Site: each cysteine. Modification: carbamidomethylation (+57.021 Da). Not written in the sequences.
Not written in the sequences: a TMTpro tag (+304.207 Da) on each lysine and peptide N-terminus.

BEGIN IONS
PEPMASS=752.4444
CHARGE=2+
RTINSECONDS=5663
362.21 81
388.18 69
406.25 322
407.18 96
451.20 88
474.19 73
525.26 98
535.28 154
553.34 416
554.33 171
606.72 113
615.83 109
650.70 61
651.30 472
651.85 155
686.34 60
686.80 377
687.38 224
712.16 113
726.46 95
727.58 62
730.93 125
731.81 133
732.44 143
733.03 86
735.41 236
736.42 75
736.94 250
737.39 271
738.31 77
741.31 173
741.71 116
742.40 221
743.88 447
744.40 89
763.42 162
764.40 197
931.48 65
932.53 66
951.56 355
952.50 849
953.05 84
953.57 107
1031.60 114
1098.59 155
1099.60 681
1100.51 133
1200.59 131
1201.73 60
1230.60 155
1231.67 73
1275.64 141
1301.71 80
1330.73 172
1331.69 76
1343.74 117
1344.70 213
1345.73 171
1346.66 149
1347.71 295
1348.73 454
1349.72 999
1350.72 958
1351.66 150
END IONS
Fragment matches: 474.19 [y4], 741.31 [y7], 951.56 [y9], 1098.59 [y10], 406.25 [b1], 553.34 [b2], 763.42 [b4], 931.48 [b6], 1200.59 [b9], 535.28 [b2-H2O], 525.26 [a2], 735.41 [a4], 1301.71 [a10], 407.18 [b1 iso1], 554.33 [b2 iso1], 1201.73 [b9 iso1]
Interpretation: TFPLPAVGLER (almost certain)
Cleavages seen: 6 of 10; From protein: Mitochondrial nucleoid-associated protein 1 (MTNAP1, Q9BSJ5); Stretches of unproven order: P3-L4, P5-A6, G8-L9, E10-R11

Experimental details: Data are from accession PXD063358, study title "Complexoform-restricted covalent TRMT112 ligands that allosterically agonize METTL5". Sample organism: Homo sapiens. The sample: strain: Ramos; material: cells; extract: streptavidin enrichment of probe-labelled proteins (protein-directed ABPP); method: TMT multiplex, MS3, Orbitrap; multiplexed conditions: DMSO or competitors FWG-1A, FWG-1B, FWG-2A, FWG-2B (50 µM, 3 h) followed by alkyne probes FWG-3A, FWG-3B, FWG-4A, FWG-4B (10 µM, 1 h); fraction: 09. Digestion enzyme: trypsin. Spectra were acquired by CID fragmentation. Fragment tolerance: 0.5 m/z.